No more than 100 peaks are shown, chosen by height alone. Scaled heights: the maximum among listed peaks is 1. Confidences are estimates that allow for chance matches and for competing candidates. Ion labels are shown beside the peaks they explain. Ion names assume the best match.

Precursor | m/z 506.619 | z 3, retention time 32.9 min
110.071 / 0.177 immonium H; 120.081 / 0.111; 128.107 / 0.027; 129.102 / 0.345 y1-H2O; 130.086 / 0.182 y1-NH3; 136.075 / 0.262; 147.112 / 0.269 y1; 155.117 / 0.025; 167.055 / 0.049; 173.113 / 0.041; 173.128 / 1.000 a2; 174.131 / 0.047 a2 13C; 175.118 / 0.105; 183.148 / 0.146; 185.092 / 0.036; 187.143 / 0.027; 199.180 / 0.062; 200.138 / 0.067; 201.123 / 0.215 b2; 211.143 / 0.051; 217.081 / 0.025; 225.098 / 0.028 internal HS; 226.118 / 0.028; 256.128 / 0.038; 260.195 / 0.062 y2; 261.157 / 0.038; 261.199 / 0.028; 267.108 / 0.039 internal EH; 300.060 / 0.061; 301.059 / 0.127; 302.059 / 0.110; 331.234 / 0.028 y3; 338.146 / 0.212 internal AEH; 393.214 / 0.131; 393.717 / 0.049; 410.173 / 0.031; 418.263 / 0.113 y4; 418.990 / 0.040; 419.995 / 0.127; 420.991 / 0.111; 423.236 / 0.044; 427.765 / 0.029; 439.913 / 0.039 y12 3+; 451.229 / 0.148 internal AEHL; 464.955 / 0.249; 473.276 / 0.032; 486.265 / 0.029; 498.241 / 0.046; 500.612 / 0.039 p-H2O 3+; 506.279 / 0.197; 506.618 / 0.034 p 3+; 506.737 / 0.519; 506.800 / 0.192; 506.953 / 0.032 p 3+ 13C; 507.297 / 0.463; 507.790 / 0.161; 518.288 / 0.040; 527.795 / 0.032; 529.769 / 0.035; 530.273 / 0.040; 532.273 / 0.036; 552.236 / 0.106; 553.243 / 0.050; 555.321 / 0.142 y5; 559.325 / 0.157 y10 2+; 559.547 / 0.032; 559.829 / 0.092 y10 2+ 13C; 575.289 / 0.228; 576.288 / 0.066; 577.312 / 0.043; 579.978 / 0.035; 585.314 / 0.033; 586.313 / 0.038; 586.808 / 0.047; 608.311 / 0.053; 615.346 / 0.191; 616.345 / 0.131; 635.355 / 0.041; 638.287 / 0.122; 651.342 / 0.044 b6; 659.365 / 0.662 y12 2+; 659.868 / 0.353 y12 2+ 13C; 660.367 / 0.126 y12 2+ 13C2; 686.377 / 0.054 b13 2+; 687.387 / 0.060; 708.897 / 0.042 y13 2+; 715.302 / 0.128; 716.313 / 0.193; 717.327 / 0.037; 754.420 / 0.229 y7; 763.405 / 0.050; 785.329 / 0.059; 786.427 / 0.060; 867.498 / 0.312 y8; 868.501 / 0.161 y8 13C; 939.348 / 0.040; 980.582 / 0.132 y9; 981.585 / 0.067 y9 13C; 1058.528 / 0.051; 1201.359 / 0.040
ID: TVAEHLIAQHSAIK (0.99)
Monoisotopic mass: 1516.8362 Da
Share of listed intensity explained: 48%
Bonds covered: 11 of 13
Protein's organism: Homo sapiens

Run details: Source species: Homo sapiens. Dissociation method: HCD.